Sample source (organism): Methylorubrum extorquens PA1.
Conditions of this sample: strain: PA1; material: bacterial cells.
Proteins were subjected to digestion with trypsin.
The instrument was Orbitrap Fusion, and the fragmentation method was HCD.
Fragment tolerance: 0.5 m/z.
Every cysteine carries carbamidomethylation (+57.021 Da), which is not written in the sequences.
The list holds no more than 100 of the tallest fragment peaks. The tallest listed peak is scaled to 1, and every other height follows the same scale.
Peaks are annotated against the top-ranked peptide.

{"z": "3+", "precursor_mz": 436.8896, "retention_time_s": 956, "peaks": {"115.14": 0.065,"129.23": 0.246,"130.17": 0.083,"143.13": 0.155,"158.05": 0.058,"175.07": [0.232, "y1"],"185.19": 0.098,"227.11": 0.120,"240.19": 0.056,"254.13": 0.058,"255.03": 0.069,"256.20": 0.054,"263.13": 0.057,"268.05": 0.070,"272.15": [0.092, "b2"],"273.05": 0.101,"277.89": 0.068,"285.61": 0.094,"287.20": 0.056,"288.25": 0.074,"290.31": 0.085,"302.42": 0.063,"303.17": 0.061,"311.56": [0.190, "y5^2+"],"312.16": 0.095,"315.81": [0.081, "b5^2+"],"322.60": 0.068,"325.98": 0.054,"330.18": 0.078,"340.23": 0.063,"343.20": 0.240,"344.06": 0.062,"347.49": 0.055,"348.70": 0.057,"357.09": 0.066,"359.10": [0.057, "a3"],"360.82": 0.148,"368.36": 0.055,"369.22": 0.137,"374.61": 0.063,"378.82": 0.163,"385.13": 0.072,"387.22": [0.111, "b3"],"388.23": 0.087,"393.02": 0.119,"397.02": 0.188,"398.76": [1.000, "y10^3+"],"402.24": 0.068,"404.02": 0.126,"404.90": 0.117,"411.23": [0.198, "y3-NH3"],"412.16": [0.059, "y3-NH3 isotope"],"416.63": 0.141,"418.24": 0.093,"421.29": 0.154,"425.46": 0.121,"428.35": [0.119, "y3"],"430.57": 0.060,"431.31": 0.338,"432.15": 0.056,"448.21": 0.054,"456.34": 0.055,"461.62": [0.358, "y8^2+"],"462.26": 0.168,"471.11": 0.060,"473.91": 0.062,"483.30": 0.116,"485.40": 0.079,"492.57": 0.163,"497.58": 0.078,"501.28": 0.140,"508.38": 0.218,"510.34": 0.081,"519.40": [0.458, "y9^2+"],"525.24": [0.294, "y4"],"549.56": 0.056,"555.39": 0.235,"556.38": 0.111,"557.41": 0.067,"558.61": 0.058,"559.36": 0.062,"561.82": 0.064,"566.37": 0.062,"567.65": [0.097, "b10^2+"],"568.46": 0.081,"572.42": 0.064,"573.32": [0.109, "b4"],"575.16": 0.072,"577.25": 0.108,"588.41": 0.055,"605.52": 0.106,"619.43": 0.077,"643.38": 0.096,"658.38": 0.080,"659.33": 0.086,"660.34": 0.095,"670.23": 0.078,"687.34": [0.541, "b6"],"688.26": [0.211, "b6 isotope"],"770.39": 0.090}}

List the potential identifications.
DRDWGGPPPRR, probability 99%

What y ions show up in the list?
y1, y3, y4, y5, y8, y9 and y10.

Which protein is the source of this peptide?
Uncharacterized protein (TK0001_3328, A0A2N9ARY1), residues 44 to 54 (not unique: other genes encoding it, 1).